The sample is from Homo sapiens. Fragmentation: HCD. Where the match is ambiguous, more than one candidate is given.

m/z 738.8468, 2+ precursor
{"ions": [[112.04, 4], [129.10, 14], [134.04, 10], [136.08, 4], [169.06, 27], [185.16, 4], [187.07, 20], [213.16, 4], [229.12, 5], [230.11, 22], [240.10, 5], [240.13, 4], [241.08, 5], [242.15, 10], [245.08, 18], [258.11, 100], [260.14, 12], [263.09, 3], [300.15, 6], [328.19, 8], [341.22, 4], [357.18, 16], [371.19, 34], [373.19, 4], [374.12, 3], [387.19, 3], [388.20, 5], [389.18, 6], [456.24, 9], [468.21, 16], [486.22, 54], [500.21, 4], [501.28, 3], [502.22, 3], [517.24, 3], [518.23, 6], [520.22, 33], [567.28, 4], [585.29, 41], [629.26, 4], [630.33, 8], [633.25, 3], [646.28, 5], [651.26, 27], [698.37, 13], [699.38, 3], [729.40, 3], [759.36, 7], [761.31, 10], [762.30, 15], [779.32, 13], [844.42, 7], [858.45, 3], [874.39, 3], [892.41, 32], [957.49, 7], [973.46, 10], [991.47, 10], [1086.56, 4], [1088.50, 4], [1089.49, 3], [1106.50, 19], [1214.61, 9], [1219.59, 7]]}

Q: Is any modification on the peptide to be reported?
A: Yes: acetylation on the N-terminus.

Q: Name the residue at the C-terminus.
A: Aspartate [D].

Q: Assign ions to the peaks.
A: y1 = 134.04, b2-H2O = 169.06, internal-VL-CO = 185.16, b2 = 187.07, internal-VL = 213.16, internal-LD = 229.12, a3 = 230.11, b3-H2O = 240.10, internal-LQ = 242.15, y2-H2O = 245.08, b3 = 258.11, internal-MK = 260.14, y2 = 263.09, internal-ALD = 300.15, internal-LDV = 328.19, internal-VLQ = 341.22, internal-GALD = 357.18, b4 = 371.19, internal-LQM = 373.19, y3-H2O = 374.12, internal-KEE = 387.19, internal-QMK = 388.20, internal-MKE = 389.18, internal-DVLQ = 456.24, b5-H2O = 468.21, b5 = 486.22, internal-LQMK = 501.28, internal-QMKE = 517.24, internal-MKEE = 518.23, y4 = 520.22, b6-H2O = 567.28, b6 = 585.29, y5-H2O = 633.25, y5 = 651.26, b7 = 698.37, y6-H2O = 761.31, y6-NH3 = 762.30, y6 = 779.32, y7 = 892.41, y8-H2O = 973.46, y8 = 991.47, y9-H2O = 1088.50, y9 = 1106.50, b11 = 1214.61, y10 = 1219.59

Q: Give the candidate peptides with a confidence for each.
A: (ac)-SGALDVLQMKEED
Confidence in the match: 99%

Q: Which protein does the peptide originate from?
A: Small ribosomal subunit protein uS2B (RPSA2, A0A8I5KQE6), residues 2 to 14; the same sequence is also encoded elsewhere (other genes: 1).

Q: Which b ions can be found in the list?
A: b2, b3, b4, b5, b6, b7 and b11.